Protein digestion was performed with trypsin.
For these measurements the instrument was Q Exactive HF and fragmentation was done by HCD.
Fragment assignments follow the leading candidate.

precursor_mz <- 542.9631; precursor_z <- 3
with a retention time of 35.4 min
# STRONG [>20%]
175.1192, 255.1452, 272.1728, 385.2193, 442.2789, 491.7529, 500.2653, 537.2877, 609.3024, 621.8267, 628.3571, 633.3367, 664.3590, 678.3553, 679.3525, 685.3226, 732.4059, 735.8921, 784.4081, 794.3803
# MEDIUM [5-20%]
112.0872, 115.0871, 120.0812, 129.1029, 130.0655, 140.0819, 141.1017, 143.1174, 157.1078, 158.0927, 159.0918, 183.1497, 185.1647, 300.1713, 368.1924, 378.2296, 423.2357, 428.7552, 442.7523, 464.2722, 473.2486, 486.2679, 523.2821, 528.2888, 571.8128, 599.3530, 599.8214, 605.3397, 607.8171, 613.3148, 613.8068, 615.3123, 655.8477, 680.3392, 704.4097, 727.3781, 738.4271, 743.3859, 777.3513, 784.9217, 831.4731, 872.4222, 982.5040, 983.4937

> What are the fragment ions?
  175.1192 y1
  272.1728 y2
  442.2789 y4
  628.3571 y5
  743.3859 y6
  872.4222 y7
  679.3525 y11++
  735.8921 y12++
  385.2193 b3
  486.2679 b4
  599.3530 b5
  378.2296 b6++
  442.7523 b7++
  500.2653 b8++
  678.3553 b11++
  157.1078 y1-H2O
  158.0927 y1-NH3
  255.1452 y2-NH3
  613.3148 y10-NH3++
  727.3781 y12-NH3++
  368.1924 b3-NH3
  738.4271 b6-NH3
  982.5040 b8-NH3
  491.7529 b8-NH3++
  537.2877 p-NH3+++
  112.0872 Imm-R-NH3
  159.0918 Imm-W

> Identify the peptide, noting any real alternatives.
1. RLDTLREDWGLPR - 99%

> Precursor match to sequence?
The theoretical m/z is 542.9619, which gives an error of +2.3 ppm.